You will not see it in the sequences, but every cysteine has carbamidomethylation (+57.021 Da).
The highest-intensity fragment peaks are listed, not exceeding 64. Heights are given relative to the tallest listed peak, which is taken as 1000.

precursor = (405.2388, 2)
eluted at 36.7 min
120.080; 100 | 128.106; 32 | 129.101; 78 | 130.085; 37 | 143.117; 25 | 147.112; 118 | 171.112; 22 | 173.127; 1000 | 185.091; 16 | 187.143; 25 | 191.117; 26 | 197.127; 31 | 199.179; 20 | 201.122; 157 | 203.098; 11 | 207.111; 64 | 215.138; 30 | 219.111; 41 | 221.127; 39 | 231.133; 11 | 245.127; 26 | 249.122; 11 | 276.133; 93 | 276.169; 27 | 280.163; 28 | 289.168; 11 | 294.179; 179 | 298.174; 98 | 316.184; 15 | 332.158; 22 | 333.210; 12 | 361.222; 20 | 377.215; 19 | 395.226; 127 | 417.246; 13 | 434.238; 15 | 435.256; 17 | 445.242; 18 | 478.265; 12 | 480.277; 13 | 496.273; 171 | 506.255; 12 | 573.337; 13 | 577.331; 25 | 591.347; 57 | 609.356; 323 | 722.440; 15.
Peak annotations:
a2 173.127
y5 609.356
y2 294.179
y4 496.273
b2 201.122
y3 395.226
y1 147.112
immonium F 120.080
LTT-H2O internal 298.174
y1-H2O 129.101
y5-H2O 591.347
TF-CO internal 221.127
y1-NH3 130.085
LT-H2O internal 197.127
LT internal 215.138
y2-H2O 276.169
LT-CO internal 187.143
y3-H2O 377.215
LTT internal 316.184
y6 722.440
y4-H2O 478.265
TF internal 249.122
Ranked matches:
- SLLTTFK (near certain, 99%)
Mods: none
Chemical formula: C38H64N8O11
Error: -7.9 ppm
Matched intensity: 82%
Cleavages seen: 6 of 6
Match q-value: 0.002
Organism: Homo sapiens
Residues whose order the peaks leave open: none

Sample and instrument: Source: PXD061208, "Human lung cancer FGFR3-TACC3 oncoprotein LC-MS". Derived from Homo sapiens. Sample conditions: strain: A549; material: cell lysate immunoprecipitate; extract: anti-FLAG immunoprecipitation. Cleaved with trypsin. Mass spectrometer: Orbitrap Exploris 480. Fragmentation method: HCD.